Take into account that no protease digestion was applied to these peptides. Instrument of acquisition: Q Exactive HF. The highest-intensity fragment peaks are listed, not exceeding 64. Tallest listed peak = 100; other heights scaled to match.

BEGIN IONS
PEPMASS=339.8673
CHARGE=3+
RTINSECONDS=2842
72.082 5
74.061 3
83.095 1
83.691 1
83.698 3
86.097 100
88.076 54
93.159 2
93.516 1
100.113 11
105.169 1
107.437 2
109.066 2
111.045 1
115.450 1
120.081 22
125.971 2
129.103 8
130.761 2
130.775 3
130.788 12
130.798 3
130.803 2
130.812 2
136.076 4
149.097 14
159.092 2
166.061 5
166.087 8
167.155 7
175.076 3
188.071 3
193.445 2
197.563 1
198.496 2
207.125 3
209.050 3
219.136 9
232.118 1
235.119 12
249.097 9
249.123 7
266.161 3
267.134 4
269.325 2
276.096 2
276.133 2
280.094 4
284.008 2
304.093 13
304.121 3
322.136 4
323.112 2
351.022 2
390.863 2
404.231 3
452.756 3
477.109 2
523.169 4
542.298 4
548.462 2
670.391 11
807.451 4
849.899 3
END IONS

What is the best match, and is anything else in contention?
* IPHKKFTF, confident

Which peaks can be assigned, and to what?
immonium T (74.061) | immonium L/I (86.097) | immonium F (120.081) | y1 (166.087) | PH-CO internal (207.125) | PH internal (235.119) | y2-H2O (249.123) | HK internal (266.161) | y2 (267.134) | y6(2+) (404.231) | y7(2+) (452.756) | y4 (542.298) | y5 (670.391) | y6 (807.451)

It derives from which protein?
Crooked neck-like protein 1 (CRNKL1, Q9BZJ0), residues 565 to 572.

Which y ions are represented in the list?
y1, y2, y4, y5, y6 and y7.

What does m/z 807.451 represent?
The signal at m/z 807.451 is annotated y6: the last 6 residues (HKKFTF), charge 1+.